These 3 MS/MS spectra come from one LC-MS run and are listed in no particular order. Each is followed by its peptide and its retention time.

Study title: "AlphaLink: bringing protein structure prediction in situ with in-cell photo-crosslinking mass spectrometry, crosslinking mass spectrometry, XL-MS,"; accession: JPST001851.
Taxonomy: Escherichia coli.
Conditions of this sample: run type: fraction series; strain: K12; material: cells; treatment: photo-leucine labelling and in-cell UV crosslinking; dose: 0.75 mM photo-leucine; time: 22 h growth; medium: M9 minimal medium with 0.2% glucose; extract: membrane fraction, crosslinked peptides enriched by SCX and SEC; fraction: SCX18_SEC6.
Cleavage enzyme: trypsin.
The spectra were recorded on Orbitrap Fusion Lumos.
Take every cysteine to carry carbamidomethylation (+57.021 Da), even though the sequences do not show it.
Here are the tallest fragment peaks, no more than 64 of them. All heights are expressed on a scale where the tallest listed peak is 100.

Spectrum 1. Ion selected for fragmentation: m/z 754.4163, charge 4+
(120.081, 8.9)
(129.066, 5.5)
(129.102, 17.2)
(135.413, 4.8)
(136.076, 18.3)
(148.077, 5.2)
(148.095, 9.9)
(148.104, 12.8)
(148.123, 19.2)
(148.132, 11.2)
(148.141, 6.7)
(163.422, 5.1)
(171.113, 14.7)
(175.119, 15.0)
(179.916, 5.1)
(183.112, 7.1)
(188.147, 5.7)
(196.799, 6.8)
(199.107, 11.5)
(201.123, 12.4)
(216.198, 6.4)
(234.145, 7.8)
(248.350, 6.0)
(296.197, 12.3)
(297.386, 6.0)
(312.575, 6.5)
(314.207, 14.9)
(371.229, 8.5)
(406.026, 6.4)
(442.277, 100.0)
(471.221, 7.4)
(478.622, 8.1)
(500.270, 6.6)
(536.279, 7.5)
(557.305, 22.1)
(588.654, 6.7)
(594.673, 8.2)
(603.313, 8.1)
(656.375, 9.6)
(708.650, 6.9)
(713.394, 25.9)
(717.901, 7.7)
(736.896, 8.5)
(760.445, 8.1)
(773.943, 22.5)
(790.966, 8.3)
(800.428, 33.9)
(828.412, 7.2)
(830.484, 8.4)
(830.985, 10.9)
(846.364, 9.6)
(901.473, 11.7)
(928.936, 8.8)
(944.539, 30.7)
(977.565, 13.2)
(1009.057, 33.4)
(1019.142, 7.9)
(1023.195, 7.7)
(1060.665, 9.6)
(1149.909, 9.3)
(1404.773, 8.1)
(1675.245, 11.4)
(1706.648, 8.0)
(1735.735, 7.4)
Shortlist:
  LSLAVAVIHRPEM(+15.99)LILDEPTSGVDPVAR [99%]
Peak assignments: [(175.119, "y1"), (442.277, "y4"), (557.305, "y5"), (656.375, "y6"), (713.394, "y7"), (800.428, "y8"), (901.473, "y9"), (201.123, "b2"), (314.207, "b3"), (1060.665, "b10"), (773.943, "b14++"), (830.484, "b15++"), (944.539, "b17++"), (1009.057, "b18++"), (183.112, "b2-H2O"), (296.197, "b3-H2O"), (171.113, "internal AV"), (199.107, "internal PT"), (371.229, "internal SLAV"), (830.985, "b15++ M+1")]
Recorded at 47.7 min

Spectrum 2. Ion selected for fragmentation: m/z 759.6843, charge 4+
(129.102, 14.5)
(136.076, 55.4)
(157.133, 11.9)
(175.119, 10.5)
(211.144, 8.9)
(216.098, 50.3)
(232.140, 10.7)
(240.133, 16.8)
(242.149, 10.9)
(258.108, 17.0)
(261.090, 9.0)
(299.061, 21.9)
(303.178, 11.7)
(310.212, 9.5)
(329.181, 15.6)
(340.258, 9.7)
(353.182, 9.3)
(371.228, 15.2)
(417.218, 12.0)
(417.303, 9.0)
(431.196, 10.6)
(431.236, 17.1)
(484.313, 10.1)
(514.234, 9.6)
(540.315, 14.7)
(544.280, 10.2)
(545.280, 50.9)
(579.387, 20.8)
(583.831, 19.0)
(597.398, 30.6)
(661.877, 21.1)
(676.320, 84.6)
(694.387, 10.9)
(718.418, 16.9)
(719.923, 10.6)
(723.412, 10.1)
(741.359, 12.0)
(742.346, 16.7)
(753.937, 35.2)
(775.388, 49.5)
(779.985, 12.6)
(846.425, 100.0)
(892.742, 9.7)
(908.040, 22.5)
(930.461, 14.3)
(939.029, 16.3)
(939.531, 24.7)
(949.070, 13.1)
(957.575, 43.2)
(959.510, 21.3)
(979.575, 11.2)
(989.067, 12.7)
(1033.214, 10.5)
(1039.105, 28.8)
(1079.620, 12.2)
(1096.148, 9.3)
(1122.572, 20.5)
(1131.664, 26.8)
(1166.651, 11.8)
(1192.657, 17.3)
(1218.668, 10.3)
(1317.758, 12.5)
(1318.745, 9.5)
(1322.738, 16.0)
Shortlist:
  EKLLLPLGDIKPLQQAGVYLAVMNQAGR [99%]
Peak assignments: [(175.119, "y1"), (232.140, "y2"), (303.178, "y3"), (431.236, "y4"), (545.280, "y5"), (676.320, "y6"), (775.388, "y7"), (846.425, "y8"), (959.510, "y9"), (1122.572, "y10"), (371.228, "b3"), (484.313, "b4"), (597.398, "b5"), (979.575, "b9"), (779.985, "b14++"), (908.040, "b17++"), (957.575, "b18++"), (1039.105, "b19++"), (240.133, "b2-H2O"), (579.387, "b5-H2O"), (949.070, "b18-NH3++"), (211.144, "internal LP"), (242.149, "internal LQ"), (340.258, "internal LLL"), (136.076, "imm Y")]
Recorded at 66.9 min

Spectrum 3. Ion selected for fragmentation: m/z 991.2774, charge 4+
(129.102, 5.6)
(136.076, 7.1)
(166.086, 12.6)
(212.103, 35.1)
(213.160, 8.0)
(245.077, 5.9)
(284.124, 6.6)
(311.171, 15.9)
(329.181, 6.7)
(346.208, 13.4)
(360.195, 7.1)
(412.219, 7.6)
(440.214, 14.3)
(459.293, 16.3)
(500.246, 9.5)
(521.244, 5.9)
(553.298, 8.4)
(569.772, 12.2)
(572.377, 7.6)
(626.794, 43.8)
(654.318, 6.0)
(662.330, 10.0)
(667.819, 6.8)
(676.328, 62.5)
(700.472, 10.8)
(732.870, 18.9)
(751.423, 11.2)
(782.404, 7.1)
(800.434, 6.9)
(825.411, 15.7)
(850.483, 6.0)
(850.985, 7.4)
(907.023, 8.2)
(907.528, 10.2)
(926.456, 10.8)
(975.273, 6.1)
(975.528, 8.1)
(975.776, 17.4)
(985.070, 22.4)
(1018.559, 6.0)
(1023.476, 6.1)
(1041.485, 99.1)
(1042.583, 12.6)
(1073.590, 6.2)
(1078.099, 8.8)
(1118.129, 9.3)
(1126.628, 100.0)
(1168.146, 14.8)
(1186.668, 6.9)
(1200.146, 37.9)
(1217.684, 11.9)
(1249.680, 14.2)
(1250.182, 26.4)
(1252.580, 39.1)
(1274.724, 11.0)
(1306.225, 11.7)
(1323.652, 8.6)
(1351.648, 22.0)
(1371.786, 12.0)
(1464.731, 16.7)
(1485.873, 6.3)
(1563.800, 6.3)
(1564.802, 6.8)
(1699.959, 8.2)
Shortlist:
  DEVRPIDTDPNVLVM(+15.99)PADGVISQLGKIEEDKILQAK [99%]
Peak assignments: [(346.208, "y3"), (459.293, "y4"), (572.377, "y5"), (700.472, "y6"), (1073.590, "y9"), (1186.668, "y10"), (1371.786, "y12"), (1699.959, "y15"), (850.483, "y15++"), (907.023, "y16++"), (985.070, "y18++"), (1042.583, "y19++"), (1078.099, "y20++"), (1126.628, "y21++"), (751.423, "y21+++"), (1200.146, "y22++"), (800.434, "y22+++"), (1249.680, "y23++"), (1306.225, "y24++"), (245.077, "b2"), (500.246, "b4"), (825.411, "b7"), (926.456, "b8"), (1041.485, "b9"), (521.244, "b9++"), (569.772, "b10++"), (1252.580, "b11"), (626.794, "b11++"), (1351.648, "b12"), (676.328, "b12++"), (1464.731, "b13"), (732.870, "b13++"), (1563.800, "b14"), (782.404, "b14++"), (129.102, "y1-H2O"), (329.181, "y3-NH3"), (1168.146, "y22-CH4SO++"), (1217.684, "y23-CH4SO++"), (1023.476, "b9-H2O"), (667.819, "b12-NH3++"), (1323.652, "a12"), (975.273, "p-CH4SO++++"), (212.103, "internal PN"), (213.160, "internal VL"), (284.124, "internal PAD"), (311.171, "internal PNV"), (360.195, "internal LVM(+15.99)"), (440.214, "internal PADGV"), (553.298, "internal PADGVI"), (850.985, "y15++ M+1"), (907.528, "y16++ M+1"), (975.528, "p-CH4SO++++ M+1"), (975.776, "p-CH4SO++++ M+2"), (1250.182, "y23++ M+1"), (1564.802, "b14 M+1")]
Recorded at 63.3 min